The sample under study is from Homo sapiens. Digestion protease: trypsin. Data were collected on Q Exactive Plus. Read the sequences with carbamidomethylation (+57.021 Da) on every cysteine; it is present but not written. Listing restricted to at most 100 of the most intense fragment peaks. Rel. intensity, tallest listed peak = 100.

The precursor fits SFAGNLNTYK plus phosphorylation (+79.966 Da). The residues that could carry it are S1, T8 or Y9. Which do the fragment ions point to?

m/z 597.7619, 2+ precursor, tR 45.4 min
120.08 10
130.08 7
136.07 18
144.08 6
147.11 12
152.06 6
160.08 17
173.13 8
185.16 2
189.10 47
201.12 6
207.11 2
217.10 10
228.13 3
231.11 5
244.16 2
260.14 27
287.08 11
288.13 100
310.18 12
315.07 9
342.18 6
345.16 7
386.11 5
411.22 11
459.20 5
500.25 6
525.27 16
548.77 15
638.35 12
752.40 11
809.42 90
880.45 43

The ions y4 at 525.27, y7 at 809.42 and y8 at 880.45 fit S1 and not T8. Putting the modification on S1 matches y4 at 525.27, y7 at 809.42 and y8 at 880.45; putting it on Y9 does not. Site = S1; peptide = S(ph)FAGNLNTYK.

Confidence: 0.99
Assignments: imm. F 120.08, y1 147.11, b2-H3PO4 217.10, internal-NL 228.13, a2 287.08, b3-H3PO4 288.13, y2 310.18, b2 315.07, internal-NLN 342.18, b4-H3PO4 345.16, b3 386.11, y3 411.22, b5-H3PO4 459.20, y4 525.27, precursor-H3PO4²⁺ 548.77, y5 638.35, y6 752.40, y7 809.42, y8 880.45